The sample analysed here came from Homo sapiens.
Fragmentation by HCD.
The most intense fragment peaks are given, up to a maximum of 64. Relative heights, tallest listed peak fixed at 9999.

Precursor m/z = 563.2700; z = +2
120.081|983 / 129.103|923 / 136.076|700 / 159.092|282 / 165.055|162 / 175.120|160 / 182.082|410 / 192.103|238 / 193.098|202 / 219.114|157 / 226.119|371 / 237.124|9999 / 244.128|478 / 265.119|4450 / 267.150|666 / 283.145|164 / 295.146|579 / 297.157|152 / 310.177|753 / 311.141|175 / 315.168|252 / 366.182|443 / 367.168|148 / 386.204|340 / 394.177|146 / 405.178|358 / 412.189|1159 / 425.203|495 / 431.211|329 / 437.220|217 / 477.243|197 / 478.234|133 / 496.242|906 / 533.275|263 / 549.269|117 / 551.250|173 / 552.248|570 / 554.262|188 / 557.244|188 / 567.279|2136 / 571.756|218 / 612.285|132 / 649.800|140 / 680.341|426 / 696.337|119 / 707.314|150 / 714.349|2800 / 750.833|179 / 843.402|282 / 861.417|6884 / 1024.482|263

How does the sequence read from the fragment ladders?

The precursor, m/z 563.2700 with charge state 2+, has neutral mass 1124.525 Da.

y ions read from the C-terminal end; the starting point is water plus a proton (19.018):
y1 182.082: +163.064 = Y
y2 310.177: +128.095 = K
y3 425.203: +115.026 = D
y4 496.242: +71.039 = A
y5 567.279: +71.037 = A
y6 714.349: +147.070 = F
y7 861.417: +147.068 = F
y8 1024.482: +163.065 = Y
From the final y ion to the whole peptide (MH+): 101.05 = T

With a proton (1.007) as the starting point, the b ladder from the N-terminus reads:
b2 265.119: +264.112 = possibly T + Y (order not shown)
b3 412.189: +147.070 = F

The matched peptide reads TYFFAADKY and has a calculated mass of 1124.518 Da.

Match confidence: high
Peak identities: 182.082: y1, 310.177: y2, 425.203: y3, 496.242: y4, 567.279: y5, 714.349: y6, 861.417: y7, 431.211: y7++, 1024.482: y8, 265.119: b2, 412.189: b3, 478.234: y4-H2O, 549.269: y5-H2O, 696.337: y6-H2O, 843.402: y7-H2O, 394.177: b3-H2O, 612.285: b5-H2O, 237.124: a2, 554.262: prec-H2O++, 219.114: int(FA), 244.128: int(DK), 267.150: int(FF-CO), 283.145: int(YF-CO), 295.146: int(FF), 311.141: int(YF), 315.168: int(ADK), 366.182: int(FFA), 386.204: int(AADK), 405.178: int(FAAD), 437.220: int(FFAA), 120.081: imm F, 136.076: imm Y